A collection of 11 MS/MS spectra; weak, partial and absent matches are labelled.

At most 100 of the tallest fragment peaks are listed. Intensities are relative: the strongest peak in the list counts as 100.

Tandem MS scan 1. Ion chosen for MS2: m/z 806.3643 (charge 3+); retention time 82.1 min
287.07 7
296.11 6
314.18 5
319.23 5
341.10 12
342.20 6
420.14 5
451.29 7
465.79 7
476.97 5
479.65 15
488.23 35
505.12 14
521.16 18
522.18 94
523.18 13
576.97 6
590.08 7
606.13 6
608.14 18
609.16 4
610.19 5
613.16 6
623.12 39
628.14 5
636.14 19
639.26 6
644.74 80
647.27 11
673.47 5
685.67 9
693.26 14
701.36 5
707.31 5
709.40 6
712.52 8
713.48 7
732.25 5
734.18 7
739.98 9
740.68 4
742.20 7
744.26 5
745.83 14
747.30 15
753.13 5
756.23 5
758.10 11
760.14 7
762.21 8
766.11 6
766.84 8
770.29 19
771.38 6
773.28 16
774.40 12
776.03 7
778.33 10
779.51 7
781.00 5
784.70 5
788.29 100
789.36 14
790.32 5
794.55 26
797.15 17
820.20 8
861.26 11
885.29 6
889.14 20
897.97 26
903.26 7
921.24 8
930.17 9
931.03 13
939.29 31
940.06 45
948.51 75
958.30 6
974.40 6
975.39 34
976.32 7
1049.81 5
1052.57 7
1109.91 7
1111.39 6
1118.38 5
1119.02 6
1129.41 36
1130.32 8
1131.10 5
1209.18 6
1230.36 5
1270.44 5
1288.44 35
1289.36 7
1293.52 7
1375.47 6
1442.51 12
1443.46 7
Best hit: [TMTpro]-DTPENNPDTPFDFTPENY
Match probability: 0.99
Fragment ions: 296.11: y2 | 420.14: b1 | 488.23: b6++ | 505.12: y4-NH3 | 521.16: b2 | 522.18: y4 | 523.18: y4 iso1 | 606.13: y5-NH3 | 623.12: y5 | 644.74: b9++ | 693.26: b10++ | 747.30: b4 | 766.84: b11++ | 770.29: y6 | 771.38: y6 iso1 | 861.26: b5 | 885.29: y7 | 897.97: b13++ | 939.29: b14-H2O++ | 948.51: b14++ | 975.39: b6 | 976.32: b6 iso1 | 1111.39: y9-H2O | 1118.38: b17++ | 1129.41: y9 | 1130.32: y9 iso1 | 1230.36: y10 | 1288.44: b9 | 1289.36: b9 iso1 | 1442.51: y12 | 1443.46: y12 iso1

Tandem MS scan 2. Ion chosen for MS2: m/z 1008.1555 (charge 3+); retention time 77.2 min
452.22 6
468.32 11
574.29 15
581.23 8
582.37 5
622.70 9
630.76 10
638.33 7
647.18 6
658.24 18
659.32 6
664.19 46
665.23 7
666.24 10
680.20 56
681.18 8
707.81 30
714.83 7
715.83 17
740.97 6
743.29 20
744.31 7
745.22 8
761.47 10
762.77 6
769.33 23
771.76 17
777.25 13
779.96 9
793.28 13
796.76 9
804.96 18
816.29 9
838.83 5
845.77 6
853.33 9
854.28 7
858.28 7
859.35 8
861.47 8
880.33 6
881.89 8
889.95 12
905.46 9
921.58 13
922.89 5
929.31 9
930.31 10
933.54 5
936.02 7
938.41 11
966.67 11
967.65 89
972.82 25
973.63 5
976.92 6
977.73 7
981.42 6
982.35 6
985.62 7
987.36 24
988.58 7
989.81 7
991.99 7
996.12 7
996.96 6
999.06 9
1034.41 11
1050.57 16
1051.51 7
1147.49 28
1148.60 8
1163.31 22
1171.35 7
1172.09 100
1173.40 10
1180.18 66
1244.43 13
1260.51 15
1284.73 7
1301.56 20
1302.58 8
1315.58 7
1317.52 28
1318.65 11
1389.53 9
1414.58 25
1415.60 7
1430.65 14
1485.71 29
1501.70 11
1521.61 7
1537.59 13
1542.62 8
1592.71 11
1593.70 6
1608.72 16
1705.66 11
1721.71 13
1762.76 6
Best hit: [TMTpro]-YIYDQC[Carbamidomethyl]PAVAGYGPIEQLP[Oxidation]DYNR
Match probability: 0.65
Fragment ions: 452.22: y3 | 468.32: b1 | 574.29: b6++ | 581.23: b2 | 630.76: y10++ | 680.20: y5 | 681.18: y5 iso1 | 707.81: b9++ | 740.97: y12++ | 762.77: b11-H2O++ | 769.33: y13++ | 771.76: b11++ | 793.28: y6 | 804.96: y14++ | 853.33: b12++ | 859.35: b4 | 881.89: b13++ | 889.95: y16++ | 930.31: b14++ | 938.41: y17++ | 987.36: b5 | 1147.49: b6 | 1148.60: b6 iso1 | 1172.09: b18++ | 1244.43: b7 | 1260.51: y10 | 1315.58: b8 | 1317.52: y11 | 1318.65: y11 iso1 | 1414.58: b9 | 1485.71: b10 | 1537.59: y13 | 1542.62: b11 | 1608.72: y14 | 1705.66: b12 | 1762.76: b13

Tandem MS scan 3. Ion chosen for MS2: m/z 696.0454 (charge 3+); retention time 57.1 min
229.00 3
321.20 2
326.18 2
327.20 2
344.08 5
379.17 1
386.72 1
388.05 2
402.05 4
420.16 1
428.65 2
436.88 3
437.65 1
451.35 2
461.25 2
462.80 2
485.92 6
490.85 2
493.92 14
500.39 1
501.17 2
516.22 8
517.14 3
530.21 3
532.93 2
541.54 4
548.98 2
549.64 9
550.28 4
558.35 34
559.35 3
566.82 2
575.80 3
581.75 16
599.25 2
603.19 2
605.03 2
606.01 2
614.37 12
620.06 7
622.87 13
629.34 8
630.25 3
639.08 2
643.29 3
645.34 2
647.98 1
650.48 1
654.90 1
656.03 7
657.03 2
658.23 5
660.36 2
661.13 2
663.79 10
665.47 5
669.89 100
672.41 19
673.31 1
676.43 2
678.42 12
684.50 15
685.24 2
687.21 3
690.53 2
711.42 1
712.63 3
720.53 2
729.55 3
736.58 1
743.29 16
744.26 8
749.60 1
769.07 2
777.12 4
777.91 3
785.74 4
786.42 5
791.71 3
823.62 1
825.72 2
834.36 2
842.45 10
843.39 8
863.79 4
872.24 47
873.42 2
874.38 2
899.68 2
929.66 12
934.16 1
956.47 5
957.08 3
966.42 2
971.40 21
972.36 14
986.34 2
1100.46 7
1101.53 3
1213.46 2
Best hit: NNDPK[TMTpro]LEEVNLNNIR
Match probability: 0.99
Fragment ions: 229.00: b2 | 344.08: b3 | 493.92: b6++ | 516.22: y4 | 517.14: y4 iso1 | 558.35: b7++ | 581.75: y12+++ | 622.87: b8++ | 629.34: y5 | 630.25: y5 iso1 | 663.79: b9-NH3++ or b9-H2O++ | 672.41: b9++ | 729.55: b10++ | 743.29: y6 | 744.26: y6 iso1 | 842.45: y7 | 872.24: y12++ | 929.66: y13++ | 956.47: b14++ | 971.40: y8 | 972.36: y8 iso1 | 1100.46: y9 | 1101.53: y9 iso1

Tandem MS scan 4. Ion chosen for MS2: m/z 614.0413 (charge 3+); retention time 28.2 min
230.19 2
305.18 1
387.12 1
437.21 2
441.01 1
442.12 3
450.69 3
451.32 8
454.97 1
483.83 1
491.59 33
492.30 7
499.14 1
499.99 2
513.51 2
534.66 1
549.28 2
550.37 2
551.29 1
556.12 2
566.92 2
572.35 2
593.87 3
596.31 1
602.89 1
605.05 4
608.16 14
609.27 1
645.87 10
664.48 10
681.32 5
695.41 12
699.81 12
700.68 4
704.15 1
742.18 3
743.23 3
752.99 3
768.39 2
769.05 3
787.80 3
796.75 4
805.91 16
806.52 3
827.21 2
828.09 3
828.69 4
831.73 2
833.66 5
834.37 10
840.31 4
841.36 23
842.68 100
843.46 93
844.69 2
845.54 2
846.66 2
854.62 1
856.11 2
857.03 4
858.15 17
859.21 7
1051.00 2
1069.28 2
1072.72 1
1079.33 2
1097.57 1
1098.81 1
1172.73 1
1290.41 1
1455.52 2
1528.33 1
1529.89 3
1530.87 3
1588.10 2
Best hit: [TMTpro]-HATEN[Deamidated]K[TMTpro]VK[TMTpro]
Match probability: 0.99
Fragment ions: 442.12: b1 | 451.32: y1 | 491.59: y3++ | 513.51: b2 | 550.37: y2 | 605.05: y5-H2O++ | 608.16: precursor-H2O+++ | 645.87: b6++ | 664.48: y6++ | 695.41: b7++ | 699.81: y7++ | 743.23: b4 | 841.36: b5-NH3 | 858.15: b5 | 859.21: b5 iso1

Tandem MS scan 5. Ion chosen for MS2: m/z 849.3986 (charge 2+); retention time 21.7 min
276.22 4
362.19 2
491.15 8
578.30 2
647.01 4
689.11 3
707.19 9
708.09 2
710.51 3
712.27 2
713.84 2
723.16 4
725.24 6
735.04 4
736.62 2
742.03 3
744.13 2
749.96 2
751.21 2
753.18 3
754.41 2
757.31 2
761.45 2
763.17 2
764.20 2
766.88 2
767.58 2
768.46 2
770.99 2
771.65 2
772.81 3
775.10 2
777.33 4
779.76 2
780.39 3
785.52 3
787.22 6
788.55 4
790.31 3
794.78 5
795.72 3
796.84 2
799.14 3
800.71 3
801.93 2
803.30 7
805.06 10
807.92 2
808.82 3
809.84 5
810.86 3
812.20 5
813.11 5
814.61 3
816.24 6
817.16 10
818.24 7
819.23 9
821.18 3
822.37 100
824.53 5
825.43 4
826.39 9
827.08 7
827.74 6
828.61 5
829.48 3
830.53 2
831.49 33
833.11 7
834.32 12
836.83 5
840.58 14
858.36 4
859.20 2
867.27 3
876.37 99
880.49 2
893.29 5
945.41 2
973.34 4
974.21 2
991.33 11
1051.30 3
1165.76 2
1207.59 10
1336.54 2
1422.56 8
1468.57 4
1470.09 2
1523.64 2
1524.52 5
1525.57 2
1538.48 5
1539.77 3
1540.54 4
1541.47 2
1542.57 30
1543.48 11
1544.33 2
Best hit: [TMTpro]-GESEN[Deamidated]AGTNQETR
Match probability: 0.99
Fragment ions: 276.22: y2 | 491.15: b2 | 689.11: b4-H2O | 707.19: b4 | 708.09: b4 iso1 | 787.22: y7-H2O | 805.06: y7 or b5-NH3 | 822.37: b5 | 840.58: precursor-H2O++ | 858.36: y8-H2O | 859.20: y8-H2O iso1 | 876.37: y8 | 893.29: b6 | 973.34: y9-H2O | 974.21: y9-H2O iso1 | 991.33: y9 | 1051.30: b8 | 1207.59: y11 | 1336.54: y12 | 1422.56: b11 | 1523.64: b12

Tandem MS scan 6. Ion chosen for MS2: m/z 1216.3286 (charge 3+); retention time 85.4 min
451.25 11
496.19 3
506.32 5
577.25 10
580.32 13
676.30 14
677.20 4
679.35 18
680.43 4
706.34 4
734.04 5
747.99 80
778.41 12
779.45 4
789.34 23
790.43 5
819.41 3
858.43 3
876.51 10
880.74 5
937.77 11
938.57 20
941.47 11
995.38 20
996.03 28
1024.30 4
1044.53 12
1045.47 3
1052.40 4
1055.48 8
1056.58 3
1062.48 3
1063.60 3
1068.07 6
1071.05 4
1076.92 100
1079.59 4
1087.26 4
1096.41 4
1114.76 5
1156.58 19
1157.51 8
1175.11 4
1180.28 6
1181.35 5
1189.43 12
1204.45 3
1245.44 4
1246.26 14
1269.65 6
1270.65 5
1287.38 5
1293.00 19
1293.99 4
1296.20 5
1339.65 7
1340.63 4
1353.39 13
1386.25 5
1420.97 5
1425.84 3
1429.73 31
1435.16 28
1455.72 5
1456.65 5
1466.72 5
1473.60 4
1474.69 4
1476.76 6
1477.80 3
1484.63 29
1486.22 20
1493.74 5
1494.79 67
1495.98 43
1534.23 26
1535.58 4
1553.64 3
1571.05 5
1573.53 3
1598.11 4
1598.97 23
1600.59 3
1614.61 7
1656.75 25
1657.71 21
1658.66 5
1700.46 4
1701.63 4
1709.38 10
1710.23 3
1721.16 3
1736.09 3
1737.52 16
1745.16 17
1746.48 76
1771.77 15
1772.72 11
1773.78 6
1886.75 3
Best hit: [TMTpro]-NSAVISWK[TMTpro]PPADDGGSWITN[Deamidated]YVVEK[TMTpro]
Match probability: 0.85
Fragment ions: 451.25: y1 | 506.32: b2 | 577.25: b3 | 580.32: y2 | 676.30: b4 | 677.20: b4 iso1 | 679.35: y3 | 680.43: y3 iso1 | 747.99: b8++ | 778.41: y4 | 779.45: y4 iso1 | 789.34: b5 | 790.43: b5 iso1 | 858.43: b6-H2O | 876.51: b6 | 937.77: b12++ | 941.47: y5 | 996.03: b13++ | 1044.53: b7-H2O | 1052.40: b15++ | 1062.48: b7 | 1076.92: y17++ | 1189.43: b17++ | 1293.00: y18++ | 1296.20: b19++ | 1353.39: b20++ | 1386.25: y19++ | 1429.73: y20++ | 1435.16: b21++ | 1456.65: y9 | 1476.76: b8-H2O | 1484.63: b22++ | 1486.22: y21++ | 1494.79: b8 | 1495.98: b8 iso1 | 1534.23: b23++ | 1598.97: b24++

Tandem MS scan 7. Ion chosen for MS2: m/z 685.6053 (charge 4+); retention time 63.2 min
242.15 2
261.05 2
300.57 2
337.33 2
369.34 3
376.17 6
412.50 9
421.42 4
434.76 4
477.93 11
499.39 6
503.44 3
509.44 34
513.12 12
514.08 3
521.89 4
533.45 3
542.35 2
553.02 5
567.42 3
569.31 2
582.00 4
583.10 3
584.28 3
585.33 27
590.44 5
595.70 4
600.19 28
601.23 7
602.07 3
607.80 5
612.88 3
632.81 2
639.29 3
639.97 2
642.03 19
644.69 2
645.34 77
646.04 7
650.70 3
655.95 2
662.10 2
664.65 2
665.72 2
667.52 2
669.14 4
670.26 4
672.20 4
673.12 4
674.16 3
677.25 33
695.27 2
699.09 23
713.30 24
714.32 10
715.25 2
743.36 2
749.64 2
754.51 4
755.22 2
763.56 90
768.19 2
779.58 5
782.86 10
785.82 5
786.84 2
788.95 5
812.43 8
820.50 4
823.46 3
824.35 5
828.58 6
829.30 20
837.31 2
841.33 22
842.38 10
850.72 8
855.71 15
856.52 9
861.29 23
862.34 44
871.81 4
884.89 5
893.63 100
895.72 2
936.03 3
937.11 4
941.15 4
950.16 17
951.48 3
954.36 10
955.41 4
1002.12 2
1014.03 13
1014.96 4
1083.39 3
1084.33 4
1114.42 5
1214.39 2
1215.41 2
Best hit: no reliable match

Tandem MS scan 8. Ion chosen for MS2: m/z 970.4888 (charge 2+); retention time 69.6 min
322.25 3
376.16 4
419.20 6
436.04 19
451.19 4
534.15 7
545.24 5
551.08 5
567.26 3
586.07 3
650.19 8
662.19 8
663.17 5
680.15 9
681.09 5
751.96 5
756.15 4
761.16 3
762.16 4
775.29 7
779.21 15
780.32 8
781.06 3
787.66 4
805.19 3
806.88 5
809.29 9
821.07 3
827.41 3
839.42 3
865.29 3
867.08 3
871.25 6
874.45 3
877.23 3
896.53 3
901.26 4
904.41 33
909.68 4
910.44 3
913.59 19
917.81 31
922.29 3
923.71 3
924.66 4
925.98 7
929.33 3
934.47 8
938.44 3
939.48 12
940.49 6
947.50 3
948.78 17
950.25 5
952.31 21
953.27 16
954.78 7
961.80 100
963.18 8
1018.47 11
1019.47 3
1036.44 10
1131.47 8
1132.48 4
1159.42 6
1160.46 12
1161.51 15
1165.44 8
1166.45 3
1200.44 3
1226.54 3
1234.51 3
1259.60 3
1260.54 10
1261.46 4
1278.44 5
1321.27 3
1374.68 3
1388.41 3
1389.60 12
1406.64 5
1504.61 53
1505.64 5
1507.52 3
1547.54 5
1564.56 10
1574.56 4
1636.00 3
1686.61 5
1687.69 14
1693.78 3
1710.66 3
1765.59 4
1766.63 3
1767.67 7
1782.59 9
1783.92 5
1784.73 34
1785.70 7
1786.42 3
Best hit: [TMTpro]-AGTQIENIEEDFRN
Match probability: 0.99
Fragment ions: 376.16: b1 | 436.04: y3 | 551.08: y4 | 662.19: b4 or y5-H2O | 680.15: y5 | 681.09: y5 iso1 | 775.29: b5 | 809.29: y6 | 904.41: b6 | 922.29: y7 | 1018.47: b7 | 1019.47: b7 iso1 | 1036.44: y8 | 1131.47: b8 | 1132.48: b8 iso1 | 1165.44: y9 | 1166.45: y9 iso1 | 1260.54: b9 | 1278.44: y10 | 1389.60: b10 | 1406.64: y11 | 1504.61: b11 | 1505.64: b11 iso1 | 1507.52: y12 | 1547.54: y13-NH3 | 1564.56: y13

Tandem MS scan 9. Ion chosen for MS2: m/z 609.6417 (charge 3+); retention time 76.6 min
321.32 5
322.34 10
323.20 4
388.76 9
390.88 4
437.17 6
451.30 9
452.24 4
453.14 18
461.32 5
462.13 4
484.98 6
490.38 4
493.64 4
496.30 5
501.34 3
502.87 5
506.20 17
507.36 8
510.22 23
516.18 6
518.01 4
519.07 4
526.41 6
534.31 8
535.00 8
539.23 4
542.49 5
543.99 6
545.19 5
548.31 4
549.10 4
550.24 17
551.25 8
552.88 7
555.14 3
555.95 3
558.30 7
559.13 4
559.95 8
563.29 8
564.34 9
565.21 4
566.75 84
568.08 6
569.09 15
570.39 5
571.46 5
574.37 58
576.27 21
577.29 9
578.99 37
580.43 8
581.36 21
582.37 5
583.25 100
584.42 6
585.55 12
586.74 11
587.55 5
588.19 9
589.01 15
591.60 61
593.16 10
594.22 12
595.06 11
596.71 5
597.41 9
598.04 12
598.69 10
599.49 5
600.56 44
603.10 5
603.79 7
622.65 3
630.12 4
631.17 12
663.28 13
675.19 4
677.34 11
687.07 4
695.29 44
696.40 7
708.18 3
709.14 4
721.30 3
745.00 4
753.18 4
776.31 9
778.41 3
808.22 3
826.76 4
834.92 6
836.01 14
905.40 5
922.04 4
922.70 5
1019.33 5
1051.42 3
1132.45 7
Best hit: [TMTpro]-AGTQ[Deamidated]IENIEEDFR
Match probability: 0.98
Fragment ions: 322.34: y2 | 437.17: y3 | 506.20: a3 | 510.22: b7++ | 534.31: b3 | 566.75: b8++ | 583.25: y9++ | 663.28: b4 | 677.34: y5-H2O | 695.29: y5 | 696.40: y5 iso1 | 776.31: b5 | 1051.42: y8

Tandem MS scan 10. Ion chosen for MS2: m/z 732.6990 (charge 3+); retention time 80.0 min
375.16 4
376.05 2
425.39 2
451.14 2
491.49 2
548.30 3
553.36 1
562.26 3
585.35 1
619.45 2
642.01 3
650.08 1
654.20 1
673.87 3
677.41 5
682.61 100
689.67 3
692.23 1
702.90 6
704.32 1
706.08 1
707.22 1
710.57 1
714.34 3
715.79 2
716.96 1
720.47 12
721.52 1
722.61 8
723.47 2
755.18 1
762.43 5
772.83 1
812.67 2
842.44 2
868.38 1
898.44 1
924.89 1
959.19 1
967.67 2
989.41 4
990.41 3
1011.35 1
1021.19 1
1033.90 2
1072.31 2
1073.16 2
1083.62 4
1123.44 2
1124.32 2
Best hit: [TMTpro]-FDMTC[Carbamidomethyl]LPLASTTQYSR picked at isotope +1
Match probability: 0.90
Fragment ions: 562.26: y10++ | 642.01: b8++ | 677.41: b9++ | 720.47: b10++ | 762.43: b11-H2O++ | 1072.31: b6 | 1123.44: y10

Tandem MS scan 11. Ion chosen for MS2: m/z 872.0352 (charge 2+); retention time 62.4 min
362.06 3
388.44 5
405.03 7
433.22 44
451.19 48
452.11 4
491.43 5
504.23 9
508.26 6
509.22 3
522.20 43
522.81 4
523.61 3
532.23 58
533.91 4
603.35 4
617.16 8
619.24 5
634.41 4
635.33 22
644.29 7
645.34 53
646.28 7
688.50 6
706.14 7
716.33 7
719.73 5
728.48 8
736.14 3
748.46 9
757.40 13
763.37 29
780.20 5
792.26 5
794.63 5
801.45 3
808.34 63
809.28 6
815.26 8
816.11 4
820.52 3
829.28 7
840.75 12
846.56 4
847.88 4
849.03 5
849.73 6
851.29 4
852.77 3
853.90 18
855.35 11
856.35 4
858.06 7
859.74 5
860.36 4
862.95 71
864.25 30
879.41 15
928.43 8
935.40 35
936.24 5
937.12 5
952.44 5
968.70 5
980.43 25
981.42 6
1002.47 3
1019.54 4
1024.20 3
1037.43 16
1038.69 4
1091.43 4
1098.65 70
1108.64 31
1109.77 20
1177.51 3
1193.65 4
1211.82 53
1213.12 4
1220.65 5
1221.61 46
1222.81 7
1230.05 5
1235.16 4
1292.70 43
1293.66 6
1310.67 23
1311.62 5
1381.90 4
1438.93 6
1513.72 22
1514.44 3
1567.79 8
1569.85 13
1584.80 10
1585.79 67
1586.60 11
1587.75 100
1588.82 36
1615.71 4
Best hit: [TMTpro]-QVIYATGALAK[TMTpro]
Match probability: 0.99
Fragment ions: 433.22: b1 or y1-H2O | 451.19: y1 | 452.11: y1 iso1 | 504.23: a2 or y2-H2O | 522.20: y2 | 532.23: b2 | 635.33: y3 | 645.34: b3 | 646.28: b3 iso1 | 763.37: y5 | 808.34: b4 | 809.28: b4 iso1 | 862.95: precursor-H2O++ | 864.25: y6 | 879.41: b5 | 935.40: y7 | 936.24: y7 iso1 | 952.44: a6 | 980.43: b6 | 981.42: b6 iso1 | 1019.54: b7-H2O | 1037.43: b7 | 1091.43: b8-NH3 | 1098.65: y8 | 1108.64: b8 | 1109.77: b8 iso1 | 1211.82: y9 | 1221.61: b9 | 1222.81: b9 iso1 | 1292.70: b10 | 1310.67: y10 | 1311.62: y10 iso1

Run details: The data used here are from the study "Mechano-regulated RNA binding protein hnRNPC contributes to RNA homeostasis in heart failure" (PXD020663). Organism of origin: Homo sapiens. The study asks how extracellular matrix remodelling in heart failure changes the RNA-binding protein hnRNPC, its localisation to the sarcomeric Z-disk, and alternative splicing. The proteomics part uses hnRNPC immunoprecipitation and TMT-labelled quantitative proteomics. FASP tryptic digestion, TMTpro 16-plex or TMT 10-plex labelling, basic reversed-phase prefractionation into 10 concatenated fractions, nanoLC on C18 Orbitrap Fusion Lumos, data-dependent SPS-MS3 reporter quantitation. Enzyme: trypsin. Instrument: Orbitrap Fusion Lumos; fragmentation: CID. Expect fragment mass errors of up to 0.5 m/z.